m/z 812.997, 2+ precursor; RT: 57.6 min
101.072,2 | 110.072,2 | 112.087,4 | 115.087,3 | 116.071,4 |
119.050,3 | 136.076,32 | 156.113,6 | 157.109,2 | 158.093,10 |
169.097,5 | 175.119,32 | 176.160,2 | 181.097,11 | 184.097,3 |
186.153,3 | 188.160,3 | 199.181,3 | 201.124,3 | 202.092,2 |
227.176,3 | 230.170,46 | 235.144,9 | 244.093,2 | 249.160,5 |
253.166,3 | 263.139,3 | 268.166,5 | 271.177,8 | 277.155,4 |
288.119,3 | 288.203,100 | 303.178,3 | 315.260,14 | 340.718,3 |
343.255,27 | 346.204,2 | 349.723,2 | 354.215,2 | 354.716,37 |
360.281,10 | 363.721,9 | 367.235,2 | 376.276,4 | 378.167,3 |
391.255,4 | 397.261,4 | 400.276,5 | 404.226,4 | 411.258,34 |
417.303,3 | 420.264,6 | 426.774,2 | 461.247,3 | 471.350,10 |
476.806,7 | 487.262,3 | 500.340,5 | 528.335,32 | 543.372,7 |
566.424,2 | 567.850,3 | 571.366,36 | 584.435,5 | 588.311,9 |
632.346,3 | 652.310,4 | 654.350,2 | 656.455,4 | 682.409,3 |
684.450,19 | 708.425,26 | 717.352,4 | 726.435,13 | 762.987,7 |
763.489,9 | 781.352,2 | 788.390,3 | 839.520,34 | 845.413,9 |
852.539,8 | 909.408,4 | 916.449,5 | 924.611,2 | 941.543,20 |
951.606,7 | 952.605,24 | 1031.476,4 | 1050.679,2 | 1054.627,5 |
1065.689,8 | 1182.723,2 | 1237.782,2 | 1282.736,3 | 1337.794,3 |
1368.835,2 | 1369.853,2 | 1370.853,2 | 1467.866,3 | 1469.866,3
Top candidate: [TMT6plex]-LK[Succinyl]LPAVVTADLR
Reliability: 0.90
Modifications: a TMT 6/10/11-plex tag on the N-terminus and succinylation on K2; Theoretical neutral mass: 1623.9762 Da; Share of listed intensity explained: 43%; Cleavages seen: 8 of 11; Precursor neutral mass: 1623.979 Da
Peak identities: imm R-NH3 at 112.087, y(1)-H2O at 157.109, y(1)-NH3 at 158.093, y(1) at 175.119, intact tag at 230.170, int PAV at 268.166, y(2)-NH3 at 271.177, int TAD at 288.119, y(2) at 288.203, a(1) at 315.260, b(1) at 343.255, int PAVV at 367.235, a(2) at 543.372, b(8)-NH3^2 at 567.850, b(2) at 571.366, a(3) at 656.455, b(3) at 684.450, b(4)-H2O at 763.489, b(5) at 852.539, y(9) at 941.543, b(6) at 951.606, b(7) at 1050.679, y(10) at 1054.627, y(11) at 1282.736, b(10) at 1337.794

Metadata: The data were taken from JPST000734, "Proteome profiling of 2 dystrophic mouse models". Biological source: Mus musculus. Conditions of this sample: strain: C57BL/6 background; material: tibialis anterior muscle; health: mixed: healthy and Duchenne muscular dystrophy models; time: 16 weeks of age; multiplexed genotypes: wild type, mdx, mdx52 (3 mice each); fraction: IEF fraction 37. Protease: trypsin. The spectra come from Q Exactive, and fragmentation was by HCD.